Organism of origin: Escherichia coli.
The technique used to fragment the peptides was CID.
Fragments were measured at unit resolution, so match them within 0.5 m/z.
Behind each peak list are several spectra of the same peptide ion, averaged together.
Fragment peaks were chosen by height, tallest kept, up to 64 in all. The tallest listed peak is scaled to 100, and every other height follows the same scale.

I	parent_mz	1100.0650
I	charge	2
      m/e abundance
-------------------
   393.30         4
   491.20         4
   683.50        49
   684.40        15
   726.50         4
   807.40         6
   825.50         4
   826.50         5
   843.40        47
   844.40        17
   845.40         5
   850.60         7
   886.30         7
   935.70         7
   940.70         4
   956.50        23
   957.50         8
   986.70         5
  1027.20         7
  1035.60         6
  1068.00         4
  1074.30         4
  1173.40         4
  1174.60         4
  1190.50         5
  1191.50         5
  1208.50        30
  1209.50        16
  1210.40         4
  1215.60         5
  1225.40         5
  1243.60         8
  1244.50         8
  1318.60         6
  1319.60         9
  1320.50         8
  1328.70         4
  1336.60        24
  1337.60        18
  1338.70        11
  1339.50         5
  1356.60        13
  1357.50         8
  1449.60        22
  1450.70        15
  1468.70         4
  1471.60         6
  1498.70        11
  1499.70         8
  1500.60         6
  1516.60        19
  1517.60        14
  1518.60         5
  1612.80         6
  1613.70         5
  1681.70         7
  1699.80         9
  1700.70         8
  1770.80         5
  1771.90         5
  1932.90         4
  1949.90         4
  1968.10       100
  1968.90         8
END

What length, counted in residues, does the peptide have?
19 residues long.

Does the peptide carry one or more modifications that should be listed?
Yes, the following: carbamidomethylation on C13.

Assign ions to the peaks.
683.50 y6 | 843.40 y7 +C(+57.02) | 956.50 y8 +L | 1208.50 y10 +DH | 1336.60 y11 +Q | 1449.60 y12 +L | 1612.80 y13 +Y | 1699.80 y14 +S | 850.60 y14++ | 1770.80 y15 +A | 935.70 y16++ +V | 1035.60 y18++ +LS | 1243.60 b11 | 1356.60 b12 +L | 1516.60 b13 +C(+57.02) | 1968.10 b17 | 825.50 y7-H2O | 826.50 y7-NH3 | 1190.50 y10-H2O | 1191.50 y10-NH3 | 1318.60 y11-H2O | 1319.60 y11-NH3 | 1681.70 y14-H2O | 1225.40 b11-H2O | 1498.70 b13-H2O | 1949.90 b17-H2O | 1215.60 a11 | 1328.70 a12 | 684.40 y6 iso1 | 844.40 y7 iso1 | 957.50 y8 iso1 | 1209.50 y10 iso1 | 1244.50 b11 iso1 | 1320.50 y11-NH3 iso1 | 1337.60 y11 iso1 | 1357.50 b12 iso1 | 1450.70 y12 iso1 | 1517.60 b13 iso1 | 1700.70 y14 iso1 | 1771.90 y15 iso1 | 1968.90 b17 iso1

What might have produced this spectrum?
ELSVASYLQDHLC(+57.02)PQLIGR
Estimated probability: 99%

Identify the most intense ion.
The peak at m/z 1968.10 belongs to b17, i.e. the first 17 residues (ELSVASYLQDHLCPQLI), charge 1+.